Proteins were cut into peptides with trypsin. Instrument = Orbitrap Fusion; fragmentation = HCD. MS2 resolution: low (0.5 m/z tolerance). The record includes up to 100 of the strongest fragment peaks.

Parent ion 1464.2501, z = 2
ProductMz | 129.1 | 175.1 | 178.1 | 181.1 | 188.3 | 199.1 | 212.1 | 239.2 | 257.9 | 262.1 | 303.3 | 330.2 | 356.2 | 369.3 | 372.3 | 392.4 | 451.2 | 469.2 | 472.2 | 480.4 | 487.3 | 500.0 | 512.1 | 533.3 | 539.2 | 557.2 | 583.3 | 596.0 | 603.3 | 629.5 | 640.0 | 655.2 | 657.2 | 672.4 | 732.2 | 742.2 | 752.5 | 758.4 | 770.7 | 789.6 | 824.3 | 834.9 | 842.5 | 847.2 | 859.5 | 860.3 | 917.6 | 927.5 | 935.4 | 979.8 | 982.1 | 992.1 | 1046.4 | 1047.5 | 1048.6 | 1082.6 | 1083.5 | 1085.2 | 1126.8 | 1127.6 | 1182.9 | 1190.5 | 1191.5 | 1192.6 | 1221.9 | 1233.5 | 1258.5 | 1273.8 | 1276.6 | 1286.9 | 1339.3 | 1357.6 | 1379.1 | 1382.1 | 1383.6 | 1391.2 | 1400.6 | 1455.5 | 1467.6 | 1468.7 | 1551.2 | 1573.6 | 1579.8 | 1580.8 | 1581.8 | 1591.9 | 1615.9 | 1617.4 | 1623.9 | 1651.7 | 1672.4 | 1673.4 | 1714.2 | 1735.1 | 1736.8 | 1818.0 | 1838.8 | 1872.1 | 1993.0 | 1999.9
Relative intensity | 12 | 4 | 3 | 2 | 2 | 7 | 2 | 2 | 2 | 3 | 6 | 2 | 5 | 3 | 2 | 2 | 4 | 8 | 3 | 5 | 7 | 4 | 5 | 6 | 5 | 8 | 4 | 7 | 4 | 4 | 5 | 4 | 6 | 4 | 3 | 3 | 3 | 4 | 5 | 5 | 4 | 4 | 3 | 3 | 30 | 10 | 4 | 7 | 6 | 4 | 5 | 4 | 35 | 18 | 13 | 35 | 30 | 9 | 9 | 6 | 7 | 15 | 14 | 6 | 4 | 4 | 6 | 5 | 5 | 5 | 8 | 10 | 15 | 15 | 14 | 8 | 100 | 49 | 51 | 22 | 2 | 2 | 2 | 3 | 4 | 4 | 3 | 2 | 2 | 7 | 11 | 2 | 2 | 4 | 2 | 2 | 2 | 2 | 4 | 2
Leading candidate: EQQTSTFLGNGIAIPHGTTDTRDQVLK (confident)
Modifications: none; Elemental formula: C125H203N37O44; Calculated mass: 2926.4785 Da; Cleavages seen: 7 of 26; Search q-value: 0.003; Stretches of unproven order: E1-L8, G9-I12, P15-H16, G17-D20, R22-K27
Peak identities: 758.4 y6, 859.5 y7, 1233.5 y11, 1467.6 y13, 1580.8 y14, 1651.7 y15, 1993.0 y19, 935.4 b8, 1276.6 b12, 129.1 y1-H2O, 842.5 y7-NH3, 369.3 b3-NH3, 557.2 b5-NH3, 657.2 b6-H2O, 917.6 b8-H2O, 1258.5 b12-H2O, 1455.5 parent-H2O²⁺, 860.3 y7+i, 1468.7 y13+i